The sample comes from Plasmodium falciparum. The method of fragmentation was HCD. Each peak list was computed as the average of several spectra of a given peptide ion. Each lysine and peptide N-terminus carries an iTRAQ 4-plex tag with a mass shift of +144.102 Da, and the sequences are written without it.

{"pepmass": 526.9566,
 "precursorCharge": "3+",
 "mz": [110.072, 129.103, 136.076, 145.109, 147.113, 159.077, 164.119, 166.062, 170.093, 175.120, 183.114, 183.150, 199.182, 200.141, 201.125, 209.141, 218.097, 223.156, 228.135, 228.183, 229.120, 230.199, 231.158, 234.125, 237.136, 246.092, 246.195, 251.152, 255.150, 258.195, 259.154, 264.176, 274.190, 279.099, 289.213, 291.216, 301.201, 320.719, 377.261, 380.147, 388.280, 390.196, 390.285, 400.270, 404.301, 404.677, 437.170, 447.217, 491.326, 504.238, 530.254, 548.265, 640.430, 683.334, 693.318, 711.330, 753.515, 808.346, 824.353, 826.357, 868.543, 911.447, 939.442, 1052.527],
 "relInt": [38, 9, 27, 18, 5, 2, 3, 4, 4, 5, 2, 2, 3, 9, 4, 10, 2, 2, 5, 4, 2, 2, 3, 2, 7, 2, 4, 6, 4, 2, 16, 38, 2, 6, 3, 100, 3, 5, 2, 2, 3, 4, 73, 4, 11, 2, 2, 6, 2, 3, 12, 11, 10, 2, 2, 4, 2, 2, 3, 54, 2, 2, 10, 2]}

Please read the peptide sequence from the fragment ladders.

At charge 3+, a precursor m/z of 526.9566 gives a neutral mass of 1577.848 Da.

From the C-terminus, the y series, with water plus one proton (19.018) as its origin:
y1 291.216: +272.198 = K(+144.10)
y2 390.285: +99.069 = V
y4 640.430: +250.145 = a gap that fits H + L/I (order open)
y5 753.515: +113.085 = L/I
y6 868.543: +115.028 = D
Delta mass, final y ion to intact peptide (MH+): 710.31 = a stretch of undetermined residues

Beginning at a proton (1.007), read the b ions from the N-terminus:
b1 259.154: +258.147 = N with the terminal +144.10
b2 390.196: +131.042 = M
b3 447.217: +57.021 = G
b4 548.265: +101.048 = T
b5 711.330: +163.065 = Y
b6 826.357: +115.027 = D
b7 939.442: +113.085 = L/I
b8 1052.527: +113.085 = L/I
Gap between the last b ion and the whole peptide (MH+, less water): 508.32 = a stretch of undetermined residues

b 1052.527 plus y 390.285 differs from the neutral mass plus two protons by 137.05 = H

NMGTYDIIHVK matches; calculated mass 1577.848 Da. Telling L from I takes more than these masses.

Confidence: 99%
Assigned peaks:
110.072 → imm H
136.076 → imm Y
145.109 → tag ion
159.077 → int(GT)
201.125 → int(DI-CO)
209.141 → int(HV-CO)
223.156 → int(IH-CO)
229.120 → int(DI)
231.158 → a1
237.136 → int(HV)
251.152 → int(IH)
259.154 → b1
264.176 → y3(2+)
274.190 → y1-NH3
279.099 → int(YD)
291.216 → y1
320.719 → y4(2+)
377.261 → y5(2+)
380.147 → int(TYD)
390.196 → b2
390.285 → y2
437.170 → int(GTYD)
447.217 → b3
530.254 → b4-H2O
548.265 → b4
640.430 → y4
683.334 → a5
693.318 → b5-H2O
711.330 → b5
753.515 → y5
808.346 → b6-H2O
826.357 → b6
868.543 → y6
911.447 → a7
939.442 → b7
1052.527 → b8